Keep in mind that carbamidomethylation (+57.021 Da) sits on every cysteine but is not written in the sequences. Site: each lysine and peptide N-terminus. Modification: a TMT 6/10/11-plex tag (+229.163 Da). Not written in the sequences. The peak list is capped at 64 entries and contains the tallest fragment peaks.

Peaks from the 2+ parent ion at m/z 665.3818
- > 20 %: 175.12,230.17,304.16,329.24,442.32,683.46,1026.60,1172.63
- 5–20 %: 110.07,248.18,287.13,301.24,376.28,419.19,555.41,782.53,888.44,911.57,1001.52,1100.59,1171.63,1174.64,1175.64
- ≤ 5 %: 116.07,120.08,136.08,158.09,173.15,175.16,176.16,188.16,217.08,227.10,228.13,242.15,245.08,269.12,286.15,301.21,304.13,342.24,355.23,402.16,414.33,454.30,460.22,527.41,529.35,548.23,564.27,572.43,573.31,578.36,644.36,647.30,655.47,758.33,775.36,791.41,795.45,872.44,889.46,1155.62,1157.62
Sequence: VINLIEDER
ID confidence: medium
Measured neutral mass: 1328.749 Da
Labelled peaks: y1-NH3 = 158.09, y1 = 175.12, ED-CO internal = 217.08, IN internal = 228.13, cleaved tag = 230.17, ED internal = 245.08, y2-H2O = 286.15, y2-NH3 = 287.13, a1 = 301.24, y2 = 304.16, b1 = 329.24, y3-NH3 = 402.16, a2 = 414.33, y3 = 419.19, b2 = 442.32, INLI internal = 454.30, y4 = 548.23, b5 = 782.53, y7 = 888.44, b6 = 911.57, y8 = 1001.52, b7 = 1026.60

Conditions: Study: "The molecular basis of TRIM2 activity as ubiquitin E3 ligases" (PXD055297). The study covers Homo sapiens and Mus musculus. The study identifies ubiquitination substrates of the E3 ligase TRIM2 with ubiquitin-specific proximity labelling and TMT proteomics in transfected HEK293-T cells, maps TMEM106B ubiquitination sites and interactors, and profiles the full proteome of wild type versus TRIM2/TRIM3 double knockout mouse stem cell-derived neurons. The protein sample was treated with trypsin for digestion. Spectra were acquired by HCD fragmentation.